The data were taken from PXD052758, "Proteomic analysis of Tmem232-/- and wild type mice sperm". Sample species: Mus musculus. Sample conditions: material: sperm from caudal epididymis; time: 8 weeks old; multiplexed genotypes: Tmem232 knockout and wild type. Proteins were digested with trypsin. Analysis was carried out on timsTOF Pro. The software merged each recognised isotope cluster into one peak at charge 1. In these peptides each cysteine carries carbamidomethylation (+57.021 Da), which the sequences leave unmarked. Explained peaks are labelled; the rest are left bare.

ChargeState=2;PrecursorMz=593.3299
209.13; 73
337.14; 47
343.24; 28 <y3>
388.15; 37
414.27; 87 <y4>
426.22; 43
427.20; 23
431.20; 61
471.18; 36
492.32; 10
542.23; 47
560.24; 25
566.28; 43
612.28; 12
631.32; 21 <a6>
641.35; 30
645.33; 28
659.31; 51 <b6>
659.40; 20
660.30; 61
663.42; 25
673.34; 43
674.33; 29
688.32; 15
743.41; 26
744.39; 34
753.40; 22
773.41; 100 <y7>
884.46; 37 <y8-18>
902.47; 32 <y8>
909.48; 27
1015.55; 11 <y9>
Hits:
#1 AVIEDMLAVPK (99%)
Modified residues: none
Mass error: -1.9 ppm
Intensity explained: 31%
Cleavages seen: 6 of 10
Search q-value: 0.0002
Protein: Growth arrest-specific protein 1 (Gas1, Q01721)
Precursor neutral mass: 1184.645 Da